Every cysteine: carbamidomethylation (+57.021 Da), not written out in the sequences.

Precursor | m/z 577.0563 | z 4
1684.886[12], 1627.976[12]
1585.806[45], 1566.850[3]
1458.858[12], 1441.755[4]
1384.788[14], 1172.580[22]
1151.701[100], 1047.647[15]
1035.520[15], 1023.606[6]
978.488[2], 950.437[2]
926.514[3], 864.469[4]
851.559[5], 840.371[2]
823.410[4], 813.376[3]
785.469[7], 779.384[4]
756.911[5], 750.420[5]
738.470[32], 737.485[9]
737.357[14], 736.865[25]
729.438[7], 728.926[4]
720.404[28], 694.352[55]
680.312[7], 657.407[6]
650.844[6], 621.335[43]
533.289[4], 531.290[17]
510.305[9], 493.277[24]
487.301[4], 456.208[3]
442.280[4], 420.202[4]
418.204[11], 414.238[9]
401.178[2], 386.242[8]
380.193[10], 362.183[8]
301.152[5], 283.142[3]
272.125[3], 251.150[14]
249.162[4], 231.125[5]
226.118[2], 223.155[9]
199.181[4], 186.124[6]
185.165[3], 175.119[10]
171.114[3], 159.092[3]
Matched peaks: 175.119: y1 | 418.204: y3 | 531.290: y4 | 694.352: y5 | 1035.520: y9 | 1172.580: y10 | 650.844: y11²⁺ | 736.865: y13²⁺ | 1585.806: y14 | 1684.886: y15 | 251.150: b2 | 380.193: b3 | 493.277: b4 | 621.335: b5 | 720.404: b6 | 1441.755: b13 | 401.178: y3-NH3 | 362.183: b3-H2O | 223.155: a2 | 171.114: IG internal | 301.152: GDK internal | 414.238: IGDK internal
Plausible peptides:
* HIEIQVIGDKHGNAVYLNER [99%]
Modifications: none | Explained intensity: 52% | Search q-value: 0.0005 | Protein: Propionyl-CoA carboxylase alpha chain, mitochondrial (NEMVEDRAFT_v1g171935, A7SLP5) | Measured neutral mass: 2304.196 Da

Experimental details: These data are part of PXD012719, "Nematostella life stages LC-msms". The sample was taken from Nematostella vectensis. Enzyme used for proteolysis: trypsin. Instrument | Q Exactive. Fragment peaks have been charge-reduced to 1+ wherever their charge could be determined.